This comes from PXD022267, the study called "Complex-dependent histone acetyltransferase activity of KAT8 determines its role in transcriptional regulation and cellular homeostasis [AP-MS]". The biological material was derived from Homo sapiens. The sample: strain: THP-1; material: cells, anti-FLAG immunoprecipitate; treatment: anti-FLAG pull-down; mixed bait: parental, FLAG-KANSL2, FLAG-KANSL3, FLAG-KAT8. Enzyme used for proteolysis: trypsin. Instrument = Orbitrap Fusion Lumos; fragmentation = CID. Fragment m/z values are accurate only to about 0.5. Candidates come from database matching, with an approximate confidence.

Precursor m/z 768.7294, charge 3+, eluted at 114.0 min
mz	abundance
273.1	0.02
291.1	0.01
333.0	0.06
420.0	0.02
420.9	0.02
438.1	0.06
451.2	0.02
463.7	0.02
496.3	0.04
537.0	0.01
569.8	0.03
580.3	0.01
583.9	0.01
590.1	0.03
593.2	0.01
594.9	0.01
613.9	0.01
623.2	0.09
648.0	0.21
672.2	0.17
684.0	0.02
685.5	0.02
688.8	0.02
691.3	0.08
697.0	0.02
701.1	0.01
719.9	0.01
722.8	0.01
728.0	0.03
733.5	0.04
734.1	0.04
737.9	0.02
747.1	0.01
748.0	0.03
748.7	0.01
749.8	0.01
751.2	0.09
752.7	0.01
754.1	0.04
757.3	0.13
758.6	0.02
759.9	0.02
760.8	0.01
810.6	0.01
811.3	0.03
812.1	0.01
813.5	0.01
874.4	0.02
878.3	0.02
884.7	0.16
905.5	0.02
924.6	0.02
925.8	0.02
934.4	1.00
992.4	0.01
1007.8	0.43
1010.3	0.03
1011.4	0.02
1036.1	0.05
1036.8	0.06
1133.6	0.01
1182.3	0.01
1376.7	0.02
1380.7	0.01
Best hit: (tmtpro)-SGPFGQIFRPDNFVFGQS
Match confidence: very strong
Chemical formula: C101[13C]7H155N25[15N]2O29
Explained intensity: 58%
Backbone bonds with an ion: 8 of 17
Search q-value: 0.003
Precursor neutral mass: 2303.166 Da
Termini: one end was not made by the enzyme
Order not fixed by the main ion series: S1-F8, P10-D11, Q17-S18
Fragment assignments: y4 = 438.1, b8²⁺ = 569.8, b9²⁺ = 648.0, b11²⁺ = 754.1, b12²⁺ = 811.3, b13²⁺ = 884.7, b14²⁺ = 934.4, b15²⁺ = 1007.8, y9 = 1010.3, y9 13C = 1011.4, b16²⁺ = 1036.1